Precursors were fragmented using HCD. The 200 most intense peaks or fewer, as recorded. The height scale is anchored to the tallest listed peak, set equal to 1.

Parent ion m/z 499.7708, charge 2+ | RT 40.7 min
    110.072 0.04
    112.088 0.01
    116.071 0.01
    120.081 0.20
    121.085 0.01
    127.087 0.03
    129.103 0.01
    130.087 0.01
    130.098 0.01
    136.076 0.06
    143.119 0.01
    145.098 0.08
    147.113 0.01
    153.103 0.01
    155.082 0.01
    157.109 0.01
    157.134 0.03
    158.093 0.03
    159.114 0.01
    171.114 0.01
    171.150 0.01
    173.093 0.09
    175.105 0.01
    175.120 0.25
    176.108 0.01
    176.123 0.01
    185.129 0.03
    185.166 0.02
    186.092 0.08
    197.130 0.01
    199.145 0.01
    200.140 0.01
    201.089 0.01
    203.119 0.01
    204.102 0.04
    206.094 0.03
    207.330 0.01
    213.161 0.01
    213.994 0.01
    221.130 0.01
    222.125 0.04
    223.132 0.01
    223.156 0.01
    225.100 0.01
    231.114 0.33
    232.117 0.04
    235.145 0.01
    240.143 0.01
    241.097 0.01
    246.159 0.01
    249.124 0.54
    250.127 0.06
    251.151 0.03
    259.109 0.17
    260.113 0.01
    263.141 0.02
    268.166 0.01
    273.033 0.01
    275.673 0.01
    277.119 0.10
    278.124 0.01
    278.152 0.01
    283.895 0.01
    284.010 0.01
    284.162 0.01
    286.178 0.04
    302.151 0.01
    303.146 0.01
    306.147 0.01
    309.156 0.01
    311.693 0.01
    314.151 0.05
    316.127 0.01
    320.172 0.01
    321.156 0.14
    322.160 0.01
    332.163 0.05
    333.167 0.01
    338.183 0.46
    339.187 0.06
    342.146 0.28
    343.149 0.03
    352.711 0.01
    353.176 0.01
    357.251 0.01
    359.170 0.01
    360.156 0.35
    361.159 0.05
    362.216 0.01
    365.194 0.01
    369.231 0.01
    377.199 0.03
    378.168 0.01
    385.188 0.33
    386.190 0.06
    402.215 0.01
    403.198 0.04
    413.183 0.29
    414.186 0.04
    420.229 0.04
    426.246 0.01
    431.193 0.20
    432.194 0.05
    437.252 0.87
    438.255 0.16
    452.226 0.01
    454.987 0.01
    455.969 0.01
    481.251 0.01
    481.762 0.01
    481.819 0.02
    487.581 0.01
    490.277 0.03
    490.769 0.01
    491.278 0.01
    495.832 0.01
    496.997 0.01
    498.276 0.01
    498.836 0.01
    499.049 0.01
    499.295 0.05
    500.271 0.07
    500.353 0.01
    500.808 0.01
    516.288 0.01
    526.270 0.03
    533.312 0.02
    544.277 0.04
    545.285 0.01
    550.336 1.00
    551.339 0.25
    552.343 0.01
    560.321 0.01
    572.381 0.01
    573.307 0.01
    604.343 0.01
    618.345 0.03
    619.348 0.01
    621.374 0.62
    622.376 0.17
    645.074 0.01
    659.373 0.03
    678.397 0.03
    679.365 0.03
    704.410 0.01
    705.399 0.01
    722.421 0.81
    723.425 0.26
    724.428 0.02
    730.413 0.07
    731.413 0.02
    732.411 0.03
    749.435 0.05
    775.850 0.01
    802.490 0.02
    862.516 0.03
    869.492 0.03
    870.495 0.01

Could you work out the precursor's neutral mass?
M = (m/z − 1.00728) × 2 = 997.527 Da.

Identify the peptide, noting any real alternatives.
EFTALVYR
Posterior probability: 0.99

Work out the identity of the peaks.
y1 (175.120) | y2 (338.183) | y3 (437.252) | y4 (550.336) | y4++ (275.673) | y5 (621.374) | y6 (722.421) | y7 (869.492) | b2 (277.119) | b3 (378.168) | y1-H2O (157.109) | y1-NH3 (158.093) | y2-H2O (320.172) | y2-NH3 (321.156) | y3-NH3 (420.229) | y4-NH3 (533.312) | y5-NH3 (604.343) | y6-H2O (704.410) | y6-NH3 (705.399) | y6-H2O++ (352.711) | y7-H2O++ (426.246) | b2-H2O (259.109) | b3-H2O (360.156) | b4-H2O (431.193) | b5-H2O (544.277) | a2 (249.124) | precursor-H2O++ (490.769) | internal TA-CO (145.098) | internal TA-H2O (155.082) | internal AL-CO (157.134) | internal TA (173.093) | internal AL (185.129) | internal LV-CO (185.166) | internal LV (213.161) | internal VY-CO (235.145) | internal VY (263.141) | internal TAL-H2O (268.166) | internal TAL (286.178) | immonium R-NH3 (112.088) | immonium F (120.081) | immonium Y (136.076) | immonium F isotope (121.085) | y1 isotope (176.123) | a2 isotope (250.127) | b2-H2O isotope (260.113) | b2 isotope (278.124) | y2-NH3 isotope (322.160) | y2 isotope (339.187) | b3-H2O isotope (361.159) | b4-H2O isotope (432.194) | y3 isotope (438.255) | b5-H2O isotope (545.285) | y4 isotope (551.339) | y4 2nd isotope (552.343) | y5 isotope (622.376) | y6 isotope (723.425) | y6 2nd isotope (724.428) | y7 isotope (870.495)

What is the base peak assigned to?
The annotation at m/z 550.336 is y4, which stands for the last 4 residues (LVYR), charge 1+.